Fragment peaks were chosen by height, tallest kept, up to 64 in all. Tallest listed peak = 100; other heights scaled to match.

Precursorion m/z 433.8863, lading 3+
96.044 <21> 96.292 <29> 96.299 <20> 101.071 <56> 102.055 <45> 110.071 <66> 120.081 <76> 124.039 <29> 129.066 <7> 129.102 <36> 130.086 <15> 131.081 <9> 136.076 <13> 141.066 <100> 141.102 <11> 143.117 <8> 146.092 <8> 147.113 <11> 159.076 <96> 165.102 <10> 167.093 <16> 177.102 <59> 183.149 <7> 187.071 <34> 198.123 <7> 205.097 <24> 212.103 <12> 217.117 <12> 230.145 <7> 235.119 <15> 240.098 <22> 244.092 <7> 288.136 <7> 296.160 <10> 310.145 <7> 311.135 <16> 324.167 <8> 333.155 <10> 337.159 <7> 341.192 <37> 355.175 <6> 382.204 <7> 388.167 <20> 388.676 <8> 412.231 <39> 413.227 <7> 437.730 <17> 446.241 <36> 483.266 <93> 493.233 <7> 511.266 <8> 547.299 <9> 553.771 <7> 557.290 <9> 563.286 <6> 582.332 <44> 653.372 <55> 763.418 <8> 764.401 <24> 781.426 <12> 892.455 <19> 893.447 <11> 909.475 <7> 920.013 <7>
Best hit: GEGFQQAVAAH[+57.0215]K
Posterior probability: 0.90
Chemical formula: C56H86N18O18; Monoisotopic mass: 1298.6367 Da; Mass error: +0.2 ppm; Bond coverage: 10 of 11; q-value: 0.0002; Source protein: Ribose import binding protein RbsB (rbsB, P02925); Observed mass: 1298.637 Da; Order taken from the database: G1-E2
Assignments: a2 (159.076), y4 (483.266), immonium F (120.081), immonium H (110.071), int GF-CO (177.102), immonium Q (101.071), y6 (653.372), immonium E (102.055), y5 (582.332), y3 (412.231), y2 (341.192), y1-H2O (129.102), b2 (187.071), y7-NH3 (764.401), int GF (205.097), y8-NH3 (892.455), y1-NH3 (130.086), y7 (781.426), y1 (147.113), int GFQ (333.155), y10²⁺ (557.290), y2-NH3 (324.167), b3 (244.092), int AAH[+57.0215] (337.159), y8 (909.475)

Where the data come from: Origin (species): Escherichia coli. Cleaved with trypsin. Instrument: Q Exactive; fragmentation: HCD.